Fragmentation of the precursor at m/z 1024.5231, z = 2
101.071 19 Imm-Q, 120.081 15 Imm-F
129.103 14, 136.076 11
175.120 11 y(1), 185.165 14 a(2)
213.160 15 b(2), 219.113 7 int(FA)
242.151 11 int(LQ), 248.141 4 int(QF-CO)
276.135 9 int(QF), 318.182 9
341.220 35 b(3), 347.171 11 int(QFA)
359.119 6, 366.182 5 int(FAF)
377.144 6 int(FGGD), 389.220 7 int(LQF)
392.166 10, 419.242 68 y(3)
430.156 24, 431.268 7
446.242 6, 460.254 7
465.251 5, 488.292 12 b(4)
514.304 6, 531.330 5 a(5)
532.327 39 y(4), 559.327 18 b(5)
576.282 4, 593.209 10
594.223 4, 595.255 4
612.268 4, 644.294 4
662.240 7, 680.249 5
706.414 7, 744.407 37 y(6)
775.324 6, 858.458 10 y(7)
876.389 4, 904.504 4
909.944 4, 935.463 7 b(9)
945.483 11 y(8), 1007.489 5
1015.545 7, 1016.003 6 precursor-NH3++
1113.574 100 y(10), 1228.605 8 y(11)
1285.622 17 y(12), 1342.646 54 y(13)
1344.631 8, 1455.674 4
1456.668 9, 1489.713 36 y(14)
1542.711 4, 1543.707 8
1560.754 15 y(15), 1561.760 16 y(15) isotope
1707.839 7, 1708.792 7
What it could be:
#1 VLQFAFGGDPASNPDIPFR - firm
PTMs: none
Elemental formula: C95H138N24O27
Calculated mass: 2047.0163 Da
Precursor error: +7.5 ppm
Share of listed intensity explained: 73%
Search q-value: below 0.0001
Organism: Nitratidesulfovibrio vulgaris

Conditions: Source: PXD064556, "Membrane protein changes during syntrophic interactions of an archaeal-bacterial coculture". Species in the dataset: Nitratidesulfovibrio vulgaris str. Hildenborough and Methanococcus maripaludis S2. The sample: material: whole cells; medium: CCMA medium, anaerobic, 37 °C; time: stationary phase. Digestion enzyme: trypsin. Data were collected with HCD fragmentation on Orbitrap Exploris 480.